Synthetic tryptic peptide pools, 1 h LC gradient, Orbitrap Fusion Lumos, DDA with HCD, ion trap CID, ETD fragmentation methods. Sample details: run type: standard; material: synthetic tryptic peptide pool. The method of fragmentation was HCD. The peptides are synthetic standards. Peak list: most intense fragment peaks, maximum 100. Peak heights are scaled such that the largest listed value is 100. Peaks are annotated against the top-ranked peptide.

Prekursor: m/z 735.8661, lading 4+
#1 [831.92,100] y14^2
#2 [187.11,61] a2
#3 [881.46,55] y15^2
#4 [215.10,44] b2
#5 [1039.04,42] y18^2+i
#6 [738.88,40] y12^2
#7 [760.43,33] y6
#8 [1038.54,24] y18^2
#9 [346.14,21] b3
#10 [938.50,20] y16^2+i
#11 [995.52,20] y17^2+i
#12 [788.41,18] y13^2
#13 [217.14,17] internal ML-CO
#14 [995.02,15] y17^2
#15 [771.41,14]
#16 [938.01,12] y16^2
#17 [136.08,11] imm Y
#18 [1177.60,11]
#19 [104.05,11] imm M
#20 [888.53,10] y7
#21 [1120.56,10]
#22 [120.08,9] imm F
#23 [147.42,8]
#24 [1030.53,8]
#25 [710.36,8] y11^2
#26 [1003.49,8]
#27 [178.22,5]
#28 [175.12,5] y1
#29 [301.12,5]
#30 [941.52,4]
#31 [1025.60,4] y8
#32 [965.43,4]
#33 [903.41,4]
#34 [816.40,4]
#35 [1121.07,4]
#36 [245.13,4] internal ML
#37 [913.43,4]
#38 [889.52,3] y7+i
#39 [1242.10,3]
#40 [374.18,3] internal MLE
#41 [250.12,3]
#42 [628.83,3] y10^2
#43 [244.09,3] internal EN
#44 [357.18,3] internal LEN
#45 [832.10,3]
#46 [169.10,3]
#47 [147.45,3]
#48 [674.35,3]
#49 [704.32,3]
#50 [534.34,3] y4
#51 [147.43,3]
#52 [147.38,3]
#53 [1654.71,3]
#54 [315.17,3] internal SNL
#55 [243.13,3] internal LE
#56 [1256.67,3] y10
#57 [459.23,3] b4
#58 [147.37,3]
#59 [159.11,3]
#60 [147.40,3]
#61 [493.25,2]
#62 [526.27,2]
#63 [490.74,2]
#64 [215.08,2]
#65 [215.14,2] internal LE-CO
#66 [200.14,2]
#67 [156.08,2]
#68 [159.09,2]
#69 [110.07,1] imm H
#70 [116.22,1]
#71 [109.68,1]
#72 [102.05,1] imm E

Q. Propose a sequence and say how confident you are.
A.
* DVMLENYSNLVSVGYC[Carbamidomethyl]AHKPEVIFR	secure

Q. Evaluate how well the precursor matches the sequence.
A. The calculated m/z comes out at 735.8650, for an error of +1.5 ppm.